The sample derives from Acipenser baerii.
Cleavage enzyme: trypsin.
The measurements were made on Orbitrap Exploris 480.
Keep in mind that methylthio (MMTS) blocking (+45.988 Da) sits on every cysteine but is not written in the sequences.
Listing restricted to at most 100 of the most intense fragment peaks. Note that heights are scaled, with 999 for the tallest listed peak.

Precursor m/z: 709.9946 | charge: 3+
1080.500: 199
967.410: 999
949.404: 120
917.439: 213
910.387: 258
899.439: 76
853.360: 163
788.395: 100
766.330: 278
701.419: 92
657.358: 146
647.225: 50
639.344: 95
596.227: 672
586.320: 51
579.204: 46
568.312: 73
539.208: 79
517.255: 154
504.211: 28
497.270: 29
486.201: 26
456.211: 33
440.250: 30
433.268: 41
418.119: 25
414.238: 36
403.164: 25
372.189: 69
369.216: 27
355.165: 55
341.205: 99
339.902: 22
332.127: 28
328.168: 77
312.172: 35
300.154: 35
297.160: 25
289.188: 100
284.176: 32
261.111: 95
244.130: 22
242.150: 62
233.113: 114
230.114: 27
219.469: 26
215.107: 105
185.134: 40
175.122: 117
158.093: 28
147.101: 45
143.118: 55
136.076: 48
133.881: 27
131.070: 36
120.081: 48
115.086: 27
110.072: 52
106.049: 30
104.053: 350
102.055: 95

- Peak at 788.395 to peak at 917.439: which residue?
  gap=129.044; residue=glutamate (E); residue mass=129.043

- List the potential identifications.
  TAIQTAAMEMLGGSGIGSQCR
How sure: 99%
Other candidates: n/a

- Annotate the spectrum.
  - 967.410: y10+
- 596.227: y5+
- 104.053: imm. M
- 766.330: y7+
- 910.387: y9+
- 917.439: b9+
- 1080.500: y11+
- 853.360: y8+
- 657.358: b7+
- 949.404: y10-H2O+
- 175.122: y1+
- 788.395: b8+
- 639.344: b7-H2O+
- 102.055: imm. E
- 539.208: y4+
- 899.439: b9-H2O+
- 568.312: b6-H2O+
- 372.189: int QTAA
- 242.150: int IQ
- 355.165: y6++
- 586.320: b6+
- 579.204: y5-NH3+
- 414.238: b4+
- 497.270: b5-H2O+
- 158.093: y1-NH3+
- 332.127: int AME
- 230.114: int QT
- 403.164: int AAME
- 244.130: int TAA

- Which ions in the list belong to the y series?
  y1, y4, y5, y6, y7, y8, y9, y10 and y11.

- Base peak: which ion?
  m/z 967.410 corresponds to y10+, i.e. the last 10 residues (GGSGIGSQCR), charge 1+.

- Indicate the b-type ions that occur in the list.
  b4, b6, b7, b8 and b9.